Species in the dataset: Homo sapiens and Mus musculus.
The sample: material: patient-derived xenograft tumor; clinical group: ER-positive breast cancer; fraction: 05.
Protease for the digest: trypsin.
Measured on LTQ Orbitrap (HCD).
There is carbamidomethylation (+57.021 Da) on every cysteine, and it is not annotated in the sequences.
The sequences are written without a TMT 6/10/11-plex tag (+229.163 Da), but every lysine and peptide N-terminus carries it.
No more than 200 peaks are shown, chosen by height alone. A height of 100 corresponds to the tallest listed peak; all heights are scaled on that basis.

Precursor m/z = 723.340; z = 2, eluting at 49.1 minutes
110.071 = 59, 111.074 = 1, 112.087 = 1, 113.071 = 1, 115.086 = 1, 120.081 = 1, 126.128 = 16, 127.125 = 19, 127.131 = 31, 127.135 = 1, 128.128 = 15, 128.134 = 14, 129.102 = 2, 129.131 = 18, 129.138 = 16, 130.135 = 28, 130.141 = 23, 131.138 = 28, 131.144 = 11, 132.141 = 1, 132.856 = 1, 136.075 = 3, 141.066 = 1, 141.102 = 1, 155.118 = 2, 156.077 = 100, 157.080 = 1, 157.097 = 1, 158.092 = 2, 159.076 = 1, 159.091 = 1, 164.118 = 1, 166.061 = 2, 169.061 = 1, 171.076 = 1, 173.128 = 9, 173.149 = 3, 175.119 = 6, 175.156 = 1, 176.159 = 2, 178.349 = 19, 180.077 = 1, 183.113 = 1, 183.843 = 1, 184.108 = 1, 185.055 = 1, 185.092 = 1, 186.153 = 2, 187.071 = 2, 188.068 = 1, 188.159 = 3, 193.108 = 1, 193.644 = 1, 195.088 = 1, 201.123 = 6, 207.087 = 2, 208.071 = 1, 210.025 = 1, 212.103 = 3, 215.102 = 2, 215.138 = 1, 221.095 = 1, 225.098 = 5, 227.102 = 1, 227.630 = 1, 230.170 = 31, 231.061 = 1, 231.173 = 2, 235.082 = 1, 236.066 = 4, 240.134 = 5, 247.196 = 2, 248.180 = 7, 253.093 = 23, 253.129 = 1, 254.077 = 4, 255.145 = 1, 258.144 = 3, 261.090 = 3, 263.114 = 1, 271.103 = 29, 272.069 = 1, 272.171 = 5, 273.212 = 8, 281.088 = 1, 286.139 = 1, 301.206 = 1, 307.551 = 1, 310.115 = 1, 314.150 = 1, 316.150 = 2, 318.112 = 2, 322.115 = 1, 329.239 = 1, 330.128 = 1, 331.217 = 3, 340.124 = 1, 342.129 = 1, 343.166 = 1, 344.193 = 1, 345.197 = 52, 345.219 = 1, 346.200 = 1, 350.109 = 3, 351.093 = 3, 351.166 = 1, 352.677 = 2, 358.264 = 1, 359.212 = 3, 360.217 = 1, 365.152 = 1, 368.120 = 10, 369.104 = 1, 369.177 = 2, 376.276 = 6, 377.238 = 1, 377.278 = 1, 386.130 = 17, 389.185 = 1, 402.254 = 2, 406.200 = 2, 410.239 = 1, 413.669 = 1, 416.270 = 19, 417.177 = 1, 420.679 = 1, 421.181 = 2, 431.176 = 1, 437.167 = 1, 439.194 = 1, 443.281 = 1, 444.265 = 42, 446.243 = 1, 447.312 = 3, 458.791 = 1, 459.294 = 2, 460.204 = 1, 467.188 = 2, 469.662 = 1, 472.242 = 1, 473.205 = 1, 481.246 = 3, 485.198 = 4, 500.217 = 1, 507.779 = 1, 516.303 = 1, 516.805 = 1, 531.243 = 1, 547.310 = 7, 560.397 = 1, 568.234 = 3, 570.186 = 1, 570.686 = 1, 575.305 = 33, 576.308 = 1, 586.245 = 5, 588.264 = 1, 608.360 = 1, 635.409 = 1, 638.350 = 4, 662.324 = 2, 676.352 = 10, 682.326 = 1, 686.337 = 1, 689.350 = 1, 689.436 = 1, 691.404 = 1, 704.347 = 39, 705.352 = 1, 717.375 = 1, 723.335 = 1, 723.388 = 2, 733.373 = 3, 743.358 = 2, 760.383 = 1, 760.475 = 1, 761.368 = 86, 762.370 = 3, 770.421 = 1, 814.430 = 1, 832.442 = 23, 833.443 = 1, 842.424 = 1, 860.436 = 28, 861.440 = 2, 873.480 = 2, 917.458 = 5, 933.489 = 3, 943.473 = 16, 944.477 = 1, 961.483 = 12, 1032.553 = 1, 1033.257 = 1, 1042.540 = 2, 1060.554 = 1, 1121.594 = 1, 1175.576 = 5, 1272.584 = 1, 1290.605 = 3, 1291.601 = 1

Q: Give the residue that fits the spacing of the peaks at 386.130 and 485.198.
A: Peak-to-peak difference 99.068; matches valine (V), residue mass 99.068.

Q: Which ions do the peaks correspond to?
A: 110.071 -> imm. H; 111.074 -> imm. H isotope; 126.128 -> tag reporter; 127.125 -> tag reporter; 127.131 -> tag reporter; 127.135 -> tag reporter; 128.128 -> tag reporter; 128.134 -> tag reporter; 129.102 -> int(GV-CO); 129.131 -> tag reporter; 129.138 -> tag reporter; 130.135 -> tag reporter; 130.141 -> tag reporter; 131.138 -> tag reporter; 131.144 -> tag reporter; 132.141 -> tag reporter isotope; 156.077 -> y1; 157.080 -> y1 isotope; 157.097 -> int(GV); 159.076 -> int(EG-CO); 169.061 -> int(EG-H2O); 173.128 -> int(VT-CO); 183.113 -> int(VT-H2O); 187.071 -> int(EG); 201.123 -> int(VT); 215.102 -> int(VD); 230.170 -> cleaved tag; 231.061 -> int(DD); 231.173 -> cleaved tag isotope; 240.134 -> int(GVT-H2O); 253.093 -> y2-H2O; 258.144 -> int(GVT); 261.090 -> int(ME); 271.103 -> y2; 286.139 -> int(EGV); 316.150 -> int(TVD); 318.112 -> int(MEG); 330.128 -> int(VDD); 345.197 -> b1; 346.200 -> b1 isotope; 368.120 -> y3-H2O; 386.130 -> y3; 416.270 -> a2; 417.177 -> int(VMEG); 431.176 -> int(TVDD); 444.265 -> b2; 467.188 -> y4-H2O; 485.198 -> y4; 547.310 -> a3; 568.234 -> y5-H2O; 575.305 -> b3; 576.308 -> b3 isotope; 586.245 -> y5; 676.352 -> a4; 686.337 -> b4-H2O; 704.347 -> b4; 705.352 -> b4 isotope; 733.373 -> a5; 743.358 -> b5-H2O; 761.368 -> b5; 762.370 -> b5 isotope; 832.442 -> a6; 833.443 -> a6 isotope; 842.424 -> b6-H2O; 860.436 -> b6; 861.440 -> b6 isotope; 933.489 -> a7; 943.473 -> b7-H2O; 944.477 -> b7-H2O isotope; 961.483 -> b7; 1032.553 -> a8; 1042.540 -> b8-H2O; 1060.554 -> b8; 1175.576 -> b9; 1290.605 -> b10; 1291.601 -> b10 isotope

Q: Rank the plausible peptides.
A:
* DVMEGVTVDDH, confident, 99%

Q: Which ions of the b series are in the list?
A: b1, b2, b3, b4, b5, b6, b7, b8, b9 and b10.

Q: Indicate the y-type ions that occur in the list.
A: y1, y2, y3, y4 and y5.

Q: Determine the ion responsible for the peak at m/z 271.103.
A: At m/z 271.103: y2, corresponding to the last 2 residues (DH), charge 1+.

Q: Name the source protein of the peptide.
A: DBIRD complex subunit ZNF326 (ZNF326, Q5BKZ1, Homo sapiens), residues 388 to 398.